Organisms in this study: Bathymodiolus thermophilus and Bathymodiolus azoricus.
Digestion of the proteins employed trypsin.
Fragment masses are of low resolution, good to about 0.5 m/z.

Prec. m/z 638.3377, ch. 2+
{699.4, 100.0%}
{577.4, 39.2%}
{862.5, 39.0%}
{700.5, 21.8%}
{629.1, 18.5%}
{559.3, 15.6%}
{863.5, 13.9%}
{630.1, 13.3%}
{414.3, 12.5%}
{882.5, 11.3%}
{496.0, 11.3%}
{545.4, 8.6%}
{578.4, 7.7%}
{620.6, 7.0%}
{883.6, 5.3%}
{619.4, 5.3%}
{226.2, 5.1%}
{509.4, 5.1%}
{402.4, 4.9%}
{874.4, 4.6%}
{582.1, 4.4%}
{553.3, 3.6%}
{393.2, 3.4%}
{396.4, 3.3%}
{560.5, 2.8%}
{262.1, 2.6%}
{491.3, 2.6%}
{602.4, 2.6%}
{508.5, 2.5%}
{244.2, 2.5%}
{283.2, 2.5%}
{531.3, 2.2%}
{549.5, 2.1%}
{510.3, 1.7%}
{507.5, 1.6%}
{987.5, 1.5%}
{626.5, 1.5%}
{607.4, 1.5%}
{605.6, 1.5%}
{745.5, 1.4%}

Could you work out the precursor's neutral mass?
Computed: 1274.661 Da. Method: (m/z − 1.00728) × 2.

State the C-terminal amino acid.
Arginine, symbol R.

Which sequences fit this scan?
LGDKYPAELNR (0.99)

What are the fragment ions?
396.4 is b4-H2O | 402.4 is y3 | 414.3 is b4 | 496.0 is y8++ | 531.3 is y4 | 553.3 is y9++ | 559.3 is b5-H2O | 577.4 is b5 | 578.4 is b5 iso1 | 602.4 is y5 | 629.1 is p-H2O++ | 699.4 is y6 | 700.5 is y6 iso1 | 862.5 is y7 | 863.5 is y7 iso1 | 874.4 is b8